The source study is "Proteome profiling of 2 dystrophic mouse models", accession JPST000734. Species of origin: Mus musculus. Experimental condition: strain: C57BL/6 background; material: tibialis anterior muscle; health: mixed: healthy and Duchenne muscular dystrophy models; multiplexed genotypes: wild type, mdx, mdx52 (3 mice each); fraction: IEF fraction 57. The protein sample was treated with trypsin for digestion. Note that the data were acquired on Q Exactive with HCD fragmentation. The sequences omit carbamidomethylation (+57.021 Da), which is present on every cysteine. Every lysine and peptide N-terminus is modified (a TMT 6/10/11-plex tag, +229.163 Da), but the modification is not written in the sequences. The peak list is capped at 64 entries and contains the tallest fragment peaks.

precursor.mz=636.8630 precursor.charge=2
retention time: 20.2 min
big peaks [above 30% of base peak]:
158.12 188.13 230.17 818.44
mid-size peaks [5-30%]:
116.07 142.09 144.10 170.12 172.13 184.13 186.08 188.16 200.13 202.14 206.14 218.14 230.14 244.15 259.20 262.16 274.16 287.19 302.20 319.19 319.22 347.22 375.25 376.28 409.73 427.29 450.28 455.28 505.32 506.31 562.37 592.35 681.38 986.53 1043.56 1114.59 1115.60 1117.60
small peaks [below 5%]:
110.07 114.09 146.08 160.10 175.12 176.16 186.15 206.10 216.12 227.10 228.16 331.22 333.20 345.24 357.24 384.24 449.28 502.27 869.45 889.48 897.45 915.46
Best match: GPAPESEK (firm, 99%)
Chemical formula: C50[13C]8H95N11[15N]2O18; Precursor error: -1.0 ppm; Protein: Mast cell carboxypeptidase A (Cpa3, P15089); Position in protein: 274-281; Observed mass: 1271.711 Da; Residues the ladder does not order: P4-E5
Marked peaks: 230.17 [intact tag]; 259.20 [a1]; 287.19 [b1]; 376.28 [y1]; 384.24 [b2]; 409.73 [y5(2+)]; 427.29 [a3]; 455.28 [b3]; 505.32 [y2]; 592.35 [y3]; 681.38 [b5]; 818.44 [y5]; 869.45 [a7]; 889.48 [y6]; 897.45 [b7]; 986.53 [y7]